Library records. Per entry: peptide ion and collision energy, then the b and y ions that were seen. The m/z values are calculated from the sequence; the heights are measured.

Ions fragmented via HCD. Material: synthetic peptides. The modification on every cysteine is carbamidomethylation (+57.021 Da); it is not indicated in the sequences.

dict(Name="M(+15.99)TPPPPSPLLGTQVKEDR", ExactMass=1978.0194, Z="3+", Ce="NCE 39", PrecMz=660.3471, msms=[(175.119, 0.37, "y1"), (249.090, 0.23, "b2"), (274.145, 0.03, "y4++"), (290.146, 0.26, "y2"), (323.680, 0.02, "y5++"), (346.143, 0.02, "b3"), (387.709, 0.01, "y6++"), (419.188, 0.13, "y3"), (438.233, 0.04, "y7++"), (443.196, 0.01, "b4"), (466.743, 0.06, "y8++"), (523.285, 0.10, "y9++"), (547.283, 0.27, "y4"), (579.828, 0.04, "y10++"), (628.354, 0.39, "y11++"), (646.352, 0.23, "y5"), (671.870, 0.13, "y12++"), (720.396, 0.26, "y13++"), (768.923, 1.00, "y14++"), (774.410, 0.13, "y6"), (817.449, 0.17, "y15++"), (865.975, 0.05, "y16++"), (875.458, 0.11, "y7"), (932.480, 0.53, "y8"), (934.470, 0.04, "b9"), (1045.564, 0.26, "y9"), (1158.648, 0.06, "y10"), (1255.700, 0.22, "y11"), (1342.733, 0.09, "y12"), (1439.785, 0.19, "y13"), (1536.838, 0.11, "y14"), (1633.891, 0.01, "y15")])

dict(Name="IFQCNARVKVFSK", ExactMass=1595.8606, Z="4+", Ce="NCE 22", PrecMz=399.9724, msms=[(147.113, 0.02, "y1"), (234.145, 0.01, "y2"), (261.160, 0.06, "b2"), (381.213, 0.02, "y3"), (403.557, 0.07, "y10+++"), (446.243, 0.38, "y11+++"), (467.795, 0.01, "y8++"), (480.282, 0.01, "y4"), (484.259, 0.03, "b12+++"), (495.266, 1.00, "y12+++"), (524.817, 0.03, "y9++"), (604.832, 0.26, "y10++"), (668.861, 0.07, "y11++")])

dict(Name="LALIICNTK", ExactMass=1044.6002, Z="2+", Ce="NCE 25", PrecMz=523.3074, msms=[(185.128, 0.56, "b2"), (298.213, 0.48, "b3"), (318.163, 0.03, "y5++"), (362.203, 0.03, "y3"), (374.705, 0.04, "y6++"), (411.297, 0.18, "b4"), (431.247, 0.30, "y7++"), (466.765, 0.02, "y8++"), (522.234, 0.26, "y4"), (524.381, 0.02, "b5"), (635.318, 1.00, "y5"), (748.402, 0.69, "y6"), (861.486, 0.74, "y7"), (932.523, 0.22, "y8")])

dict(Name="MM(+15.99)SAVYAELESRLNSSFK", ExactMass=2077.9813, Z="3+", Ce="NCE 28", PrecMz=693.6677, msms=[(147.113, 0.15, "y1"), (279.083, 0.22, "b2"), (294.181, 0.06, "y2"), (366.115, 0.06, "b3"), (381.213, 0.02, "y3"), (437.152, 0.05, "b4"), (468.245, 0.03, "y4"), (469.756, 0.03, "y8++"), (536.221, 0.02, "b5"), (582.288, 0.02, "y5"), (590.820, 0.09, "y10++"), (655.341, 0.06, "y11++"), (690.859, 0.17, "y12++"), (695.372, 0.02, "y6"), (772.391, 0.47, "y13++"), (821.925, 0.31, "y14++"), (857.444, 0.22, "y15++"), (900.960, 1.00, "y16++"), (938.505, 0.04, "y8"), (974.478, 0.13, "y17++"), (1067.548, 0.04, "y9"), (1180.632, 0.03, "y10"), (1309.675, 0.02, "y11"), (1380.712, 0.03, "y12"), (1543.775, 0.02, "y13")])

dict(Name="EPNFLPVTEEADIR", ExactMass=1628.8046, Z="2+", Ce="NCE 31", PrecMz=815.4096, msms=[(175.119, 0.03, "y1"), (227.103, 0.02, "b2"), (288.203, 0.24, "y2"), (341.146, 0.04, "b3"), (474.267, 0.02, "y4"), (488.214, 0.07, "b4"), (515.264, 0.05, "y9++"), (571.806, 0.01, "y10++"), (601.298, 0.05, "b5"), (603.310, 0.03, "y5"), (732.352, 0.02, "y6"), (833.400, 0.08, "y7"), (932.468, 0.03, "y8"), (1029.521, 1.00, "y9"), (1142.605, 0.11, "y10"), (1289.674, 0.03, "y11"), (1403.717, 0.02, "y12")])

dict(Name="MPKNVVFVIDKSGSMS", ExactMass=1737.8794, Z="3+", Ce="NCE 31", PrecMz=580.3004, msms=[(106.050, 0.47, "y1"), (229.101, 0.03, "b2"), (237.090, 0.10, "y2"), (285.657, 0.03, "b5++"), (335.191, 0.13, "b6++"), (408.725, 0.19, "b7++"), (412.695, 0.09, "y8++"), (458.260, 0.08, "b8++"), (462.229, 0.03, "y9++"), (468.176, 0.05, "y5"), (471.238, 0.10, "b4"), (514.802, 0.01, "b9++"), (535.763, 0.01, "y10++"), (570.307, 0.59, "b5"), (572.315, 0.07, "b10++"), (596.271, 0.25, "y6"), (634.831, 0.01, "y12++"), (669.375, 0.66, "b6"), (679.879, 0.02, "b12++"), (708.389, 0.01, "b13++"), (711.298, 0.94, "y7"), (751.905, 0.12, "b14++"), (804.427, 0.06, "y15++"), (816.444, 0.71, "b7"), (824.382, 1.00, "y8"), (915.512, 0.30, "b8"), (923.450, 0.25, "y9"), (1028.596, 0.05, "b9"), (1070.519, 0.22, "y10"), (1143.623, 0.03, "b10")])